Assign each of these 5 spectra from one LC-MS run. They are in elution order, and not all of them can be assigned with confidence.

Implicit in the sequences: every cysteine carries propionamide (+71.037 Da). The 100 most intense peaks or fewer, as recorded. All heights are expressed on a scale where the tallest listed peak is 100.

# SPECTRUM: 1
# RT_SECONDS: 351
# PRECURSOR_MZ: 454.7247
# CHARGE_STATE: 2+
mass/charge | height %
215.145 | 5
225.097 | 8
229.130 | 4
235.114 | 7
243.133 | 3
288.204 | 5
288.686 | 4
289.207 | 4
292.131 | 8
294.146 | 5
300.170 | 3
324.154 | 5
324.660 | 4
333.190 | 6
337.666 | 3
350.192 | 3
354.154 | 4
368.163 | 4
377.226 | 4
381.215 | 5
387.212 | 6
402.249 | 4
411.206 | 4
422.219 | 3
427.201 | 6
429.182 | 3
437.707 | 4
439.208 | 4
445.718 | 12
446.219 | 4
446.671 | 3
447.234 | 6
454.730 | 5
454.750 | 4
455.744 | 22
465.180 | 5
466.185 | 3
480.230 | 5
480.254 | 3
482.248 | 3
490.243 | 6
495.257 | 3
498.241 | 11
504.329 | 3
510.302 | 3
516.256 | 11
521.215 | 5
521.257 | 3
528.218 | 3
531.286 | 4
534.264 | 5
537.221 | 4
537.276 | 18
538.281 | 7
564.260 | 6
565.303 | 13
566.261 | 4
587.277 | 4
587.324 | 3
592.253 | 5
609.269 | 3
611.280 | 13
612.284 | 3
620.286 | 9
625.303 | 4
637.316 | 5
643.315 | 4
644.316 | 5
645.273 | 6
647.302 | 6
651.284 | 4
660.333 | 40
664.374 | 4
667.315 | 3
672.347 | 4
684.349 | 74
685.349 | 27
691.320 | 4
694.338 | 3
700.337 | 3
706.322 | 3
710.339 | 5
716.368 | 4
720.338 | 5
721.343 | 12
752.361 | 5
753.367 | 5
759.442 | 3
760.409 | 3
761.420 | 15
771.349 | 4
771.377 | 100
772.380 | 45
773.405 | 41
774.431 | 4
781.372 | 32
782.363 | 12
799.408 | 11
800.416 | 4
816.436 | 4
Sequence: HSFGYAAR
How sure: 98%
Bond coverage: 5 of 7
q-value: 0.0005
Protein: Heat shock 70 kDa protein 12A (HSPA12A, O43301)
What each peak is:
225.097 → b2
229.130 → y2-NH3
292.131 → int. SFG
300.170 → y3-NH3
354.154 → b3-H2O
429.182 → b4
445.718 → prec-H2O++
446.219 → prec-H2O++ isotope
480.254 → y4
537.276 → y5
538.281 → y5 isotope
592.253 → b5
645.273 → b6-H2O
667.315 → y6-NH3
684.349 → y6
685.349 → y6 isotope
771.377 → y7
772.380 → y7 isotope

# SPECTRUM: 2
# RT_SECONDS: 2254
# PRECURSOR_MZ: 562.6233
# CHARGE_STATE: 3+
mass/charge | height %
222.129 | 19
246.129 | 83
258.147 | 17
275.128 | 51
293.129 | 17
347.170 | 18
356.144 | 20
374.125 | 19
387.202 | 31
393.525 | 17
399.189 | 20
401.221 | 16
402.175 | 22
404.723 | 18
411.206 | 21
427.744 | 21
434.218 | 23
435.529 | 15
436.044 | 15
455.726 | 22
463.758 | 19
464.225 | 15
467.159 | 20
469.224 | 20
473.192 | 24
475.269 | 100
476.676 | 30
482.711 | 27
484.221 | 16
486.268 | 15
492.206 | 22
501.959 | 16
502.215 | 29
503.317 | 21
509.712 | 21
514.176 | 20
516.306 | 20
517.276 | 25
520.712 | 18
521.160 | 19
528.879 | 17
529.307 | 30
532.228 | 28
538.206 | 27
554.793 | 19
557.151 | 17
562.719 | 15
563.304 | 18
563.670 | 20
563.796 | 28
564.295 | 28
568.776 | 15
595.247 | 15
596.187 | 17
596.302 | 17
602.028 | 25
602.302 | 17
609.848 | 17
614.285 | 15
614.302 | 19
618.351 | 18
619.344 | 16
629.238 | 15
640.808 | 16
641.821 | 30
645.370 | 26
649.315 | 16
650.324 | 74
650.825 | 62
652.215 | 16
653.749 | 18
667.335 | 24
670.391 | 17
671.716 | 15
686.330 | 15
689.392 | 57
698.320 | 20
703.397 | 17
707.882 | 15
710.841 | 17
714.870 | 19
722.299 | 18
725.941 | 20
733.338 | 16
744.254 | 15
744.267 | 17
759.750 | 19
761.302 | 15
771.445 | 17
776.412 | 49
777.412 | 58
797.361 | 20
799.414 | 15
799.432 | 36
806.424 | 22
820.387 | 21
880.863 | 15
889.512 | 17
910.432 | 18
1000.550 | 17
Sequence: EKNQWQ(-17.03)LSADDLKK
How sure: 35%
What each peak is:
258.147 → b2
399.189 → b6++
455.726 → b7++
503.317 → y4
618.351 → y5
649.315 → y11-NH3++
686.330 → b5
689.392 → y6
714.870 → y12++
776.412 → y7
797.361 → b6
889.512 → y8
910.432 → b7
1000.550 → y9

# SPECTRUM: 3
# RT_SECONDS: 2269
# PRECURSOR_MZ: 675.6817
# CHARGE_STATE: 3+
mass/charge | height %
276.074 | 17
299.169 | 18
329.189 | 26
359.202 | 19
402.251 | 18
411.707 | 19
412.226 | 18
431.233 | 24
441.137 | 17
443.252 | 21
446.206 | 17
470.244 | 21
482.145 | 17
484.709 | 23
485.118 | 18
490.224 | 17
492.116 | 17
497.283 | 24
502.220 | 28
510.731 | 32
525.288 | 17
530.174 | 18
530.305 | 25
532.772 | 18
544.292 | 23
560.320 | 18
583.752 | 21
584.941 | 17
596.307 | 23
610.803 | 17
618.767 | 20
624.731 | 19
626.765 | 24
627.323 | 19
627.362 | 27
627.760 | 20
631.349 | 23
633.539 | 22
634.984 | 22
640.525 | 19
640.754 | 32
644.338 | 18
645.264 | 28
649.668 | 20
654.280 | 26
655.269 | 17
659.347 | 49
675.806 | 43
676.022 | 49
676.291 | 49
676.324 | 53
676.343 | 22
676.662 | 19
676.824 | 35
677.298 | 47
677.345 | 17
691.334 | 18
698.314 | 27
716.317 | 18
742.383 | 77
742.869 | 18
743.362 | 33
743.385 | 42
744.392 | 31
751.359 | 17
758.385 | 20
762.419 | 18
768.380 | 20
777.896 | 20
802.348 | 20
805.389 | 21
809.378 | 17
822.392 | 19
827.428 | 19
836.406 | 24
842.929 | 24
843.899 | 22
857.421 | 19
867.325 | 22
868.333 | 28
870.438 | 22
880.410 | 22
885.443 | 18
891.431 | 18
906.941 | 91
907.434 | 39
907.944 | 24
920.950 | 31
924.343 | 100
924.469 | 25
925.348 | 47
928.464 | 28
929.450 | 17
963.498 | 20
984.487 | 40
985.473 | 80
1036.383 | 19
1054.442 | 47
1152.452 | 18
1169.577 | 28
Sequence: VLEEEKEAINQE(-18.01)TVQQR
How sure: 45%
Not ruled out: VLEEEKEAINQET(-18.01)VQQR (confidence 45%)
Protein: Microtubule-associated protein 2 (MAP2, P11137)
What each peak is (top candidate):
431.233 → y3
530.305 → y4
631.349 → y5
742.383 → y6
743.385 → y6 isotope
744.392 → y6 2nd isotope
777.896 → y13++
857.421 → b7
870.438 → y7
906.941 → y15++
928.464 → b8
963.498 → y16++
984.487 → y8

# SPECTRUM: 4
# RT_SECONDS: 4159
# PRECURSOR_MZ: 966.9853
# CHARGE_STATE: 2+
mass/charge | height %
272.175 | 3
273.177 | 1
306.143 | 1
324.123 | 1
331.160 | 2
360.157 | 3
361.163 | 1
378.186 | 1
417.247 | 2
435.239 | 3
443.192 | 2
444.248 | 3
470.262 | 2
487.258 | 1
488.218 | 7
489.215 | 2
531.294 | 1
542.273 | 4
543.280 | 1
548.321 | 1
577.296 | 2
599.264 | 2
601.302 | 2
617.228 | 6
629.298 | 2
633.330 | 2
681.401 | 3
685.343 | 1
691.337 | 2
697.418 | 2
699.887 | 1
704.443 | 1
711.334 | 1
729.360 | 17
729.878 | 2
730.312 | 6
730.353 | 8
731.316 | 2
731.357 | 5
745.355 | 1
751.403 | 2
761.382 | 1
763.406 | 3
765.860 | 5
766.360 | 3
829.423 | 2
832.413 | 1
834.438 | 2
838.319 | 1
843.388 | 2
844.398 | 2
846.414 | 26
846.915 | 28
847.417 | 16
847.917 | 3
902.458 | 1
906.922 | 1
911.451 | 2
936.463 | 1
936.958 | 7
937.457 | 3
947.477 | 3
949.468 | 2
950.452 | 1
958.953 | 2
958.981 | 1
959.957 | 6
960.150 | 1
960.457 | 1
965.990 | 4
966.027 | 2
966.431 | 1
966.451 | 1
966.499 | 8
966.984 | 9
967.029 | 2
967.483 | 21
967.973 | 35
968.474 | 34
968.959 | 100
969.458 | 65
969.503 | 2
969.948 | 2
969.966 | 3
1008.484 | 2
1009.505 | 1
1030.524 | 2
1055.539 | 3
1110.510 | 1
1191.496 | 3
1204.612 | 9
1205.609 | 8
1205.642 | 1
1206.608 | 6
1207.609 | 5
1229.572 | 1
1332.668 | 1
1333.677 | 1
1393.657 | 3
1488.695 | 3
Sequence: LQPDFQPVCASQLYPR
How sure: 99%
Bond coverage: 9 of 15
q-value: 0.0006
Protein: Dynactin subunit 4 (DCTN4, Q9UJW0)
What each peak is:
272.175 → y2
360.157 → int. PDF
361.163 → int. PDF isotope
435.239 → y3
488.218 → int. QPDF
531.294 → y4-NH3
548.321 → y4
601.302 → b5
711.334 → b6-H2O
729.360 → b6
763.406 → y6
834.438 → y7
846.414 → y14++
846.915 → y14++ isotope
847.417 → y14++ 2nd isotope
847.917 → y14++ 3rd isotope
966.984 → prec++
1008.484 → y8
1204.612 → y10
1205.609 → y10 isotope
1206.608 → y10 2nd isotope
1207.609 → y10 3rd isotope
1332.668 → y11
1333.677 → y11 isotope

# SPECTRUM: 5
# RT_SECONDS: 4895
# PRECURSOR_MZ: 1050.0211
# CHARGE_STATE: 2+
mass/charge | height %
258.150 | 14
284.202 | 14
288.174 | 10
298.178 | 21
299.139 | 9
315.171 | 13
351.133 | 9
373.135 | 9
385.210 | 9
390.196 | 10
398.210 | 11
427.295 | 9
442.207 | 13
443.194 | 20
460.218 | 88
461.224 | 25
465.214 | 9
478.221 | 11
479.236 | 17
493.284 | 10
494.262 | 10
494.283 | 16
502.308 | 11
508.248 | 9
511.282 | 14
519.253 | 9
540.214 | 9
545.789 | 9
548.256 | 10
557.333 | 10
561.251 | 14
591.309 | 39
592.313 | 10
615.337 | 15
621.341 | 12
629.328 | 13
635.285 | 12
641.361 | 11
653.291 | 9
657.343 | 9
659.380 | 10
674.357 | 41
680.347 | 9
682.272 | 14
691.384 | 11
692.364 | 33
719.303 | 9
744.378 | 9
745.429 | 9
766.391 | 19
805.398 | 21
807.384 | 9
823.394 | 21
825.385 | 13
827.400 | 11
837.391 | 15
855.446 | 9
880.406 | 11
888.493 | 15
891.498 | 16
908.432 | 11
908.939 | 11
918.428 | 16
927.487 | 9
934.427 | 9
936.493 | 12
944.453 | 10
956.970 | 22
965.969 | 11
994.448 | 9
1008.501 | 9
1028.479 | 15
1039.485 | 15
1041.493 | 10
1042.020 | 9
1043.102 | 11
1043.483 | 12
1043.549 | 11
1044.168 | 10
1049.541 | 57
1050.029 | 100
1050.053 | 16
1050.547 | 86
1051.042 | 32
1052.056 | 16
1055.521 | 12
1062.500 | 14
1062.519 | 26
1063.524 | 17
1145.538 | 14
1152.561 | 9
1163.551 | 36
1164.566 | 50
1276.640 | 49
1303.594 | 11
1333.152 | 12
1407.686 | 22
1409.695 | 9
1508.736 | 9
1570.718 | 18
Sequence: AVIGSTYMLTQDEVLW(+15.99)EK
How sure: 25%
What each peak is:
258.150 → y2-H2O
284.202 → b3
373.135 → int. QDE
460.218 → y3-H2O
461.224 → y3-H2O isotope
478.221 → y3
511.282 → b6-H2O
591.309 → y4
592.313 → y4 isotope
674.357 → b7-H2O
692.364 → b7
805.398 → b8-H2O
823.394 → b8
827.400 → y13-H2O++
908.432 → y15++
908.939 → y15++ isotope
936.493 → b9
1041.493 → prec-NH3++
1050.029 → prec++
1062.519 → y8
1063.524 → y8 isotope
1145.538 → y9-H2O
1163.551 → y9
1276.640 → y10
1407.686 → y11
1508.736 → b14
1570.718 → y12

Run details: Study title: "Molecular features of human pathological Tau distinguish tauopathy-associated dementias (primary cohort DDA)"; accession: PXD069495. Organism: Homo sapiens. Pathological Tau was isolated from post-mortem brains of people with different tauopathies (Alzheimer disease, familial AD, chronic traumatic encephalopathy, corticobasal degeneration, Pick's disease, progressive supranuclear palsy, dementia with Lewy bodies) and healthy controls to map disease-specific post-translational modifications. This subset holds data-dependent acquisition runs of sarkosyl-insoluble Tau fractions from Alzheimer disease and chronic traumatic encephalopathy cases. Conditions of this sample: material: cerebral cortex; clinical group: chronic traumatic encephalopathy; extract: sarkosyl-insoluble fraction. The proteins underwent trypsin digestion. The instrument used was timsTOF Pro.